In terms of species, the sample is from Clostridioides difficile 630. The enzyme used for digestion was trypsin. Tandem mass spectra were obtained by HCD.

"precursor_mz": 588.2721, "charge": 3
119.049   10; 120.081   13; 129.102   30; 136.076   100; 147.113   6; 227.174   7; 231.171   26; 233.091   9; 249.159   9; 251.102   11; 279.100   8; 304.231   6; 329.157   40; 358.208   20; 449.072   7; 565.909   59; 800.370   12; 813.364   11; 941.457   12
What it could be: {"YDTEDVVKDAYESTK": "90%"}
Modified residues: none | Chemical formula: C76H115N17O31 | Share of listed intensity explained: 48% | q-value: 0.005 | Order not shown by the fragments: T3-V7, D9-T14
Ions assigned: 147.113 -> y1 +K, 813.364 -> y7, 941.457 -> y8 +K, 800.370 -> y14++, 279.100 -> b2 +YD, 129.102 -> y1-H2O, 251.102 -> a2, 136.076 -> imm Y